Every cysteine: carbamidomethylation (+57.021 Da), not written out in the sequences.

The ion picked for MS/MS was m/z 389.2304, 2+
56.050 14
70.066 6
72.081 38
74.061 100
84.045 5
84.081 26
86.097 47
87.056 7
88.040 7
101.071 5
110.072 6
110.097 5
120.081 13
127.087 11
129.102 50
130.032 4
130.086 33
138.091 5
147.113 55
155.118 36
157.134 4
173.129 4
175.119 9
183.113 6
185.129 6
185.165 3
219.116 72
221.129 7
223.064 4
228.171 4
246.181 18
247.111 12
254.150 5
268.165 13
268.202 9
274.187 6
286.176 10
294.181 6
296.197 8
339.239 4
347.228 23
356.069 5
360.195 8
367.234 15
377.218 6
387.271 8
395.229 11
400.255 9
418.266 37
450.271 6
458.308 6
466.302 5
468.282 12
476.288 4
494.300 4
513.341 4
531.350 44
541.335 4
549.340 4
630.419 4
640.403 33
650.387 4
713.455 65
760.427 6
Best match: M[+15.9949]VIATVK 0.99
Modified residues: oxidation on M1; Molecular formula: C34H64N8O10S; Error: -0.5 ppm; Measured neutral mass: 776.446 Da; Residues whose order the peaks leave open: none
Peaks accounted for: {"72.081": "imm. V", "74.061": "imm. T", "84.081": "imm. K-NH3", "86.097": "imm. L/I", "129.102": "y1-H2O", "130.086": "y1-NH3", "147.113": "y1", "157.134": "internal IA-CO", "183.113": "b2-CH4SO", "185.129": "internal IA", "219.116": "a2", "228.171": "y2-H2O", "246.181": "y2", "247.111": "b2", "268.165": "internal IAT-H2O", "286.176": "internal IAT", "296.197": "b3-CH4SO", "347.228": "y3", "360.195": "b3", "367.234": "b4-CH4SO", "400.255": "y4-H2O", "418.266": "y4", "468.282": "b5-CH4SO", "513.341": "y5-H2O", "531.350": "y5", "630.419": "y6"}

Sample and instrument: The protease used was trypsin. Instrument of acquisition: Q Exactive. Fragments with a clear isotope pattern were recalculated as singly charged ions.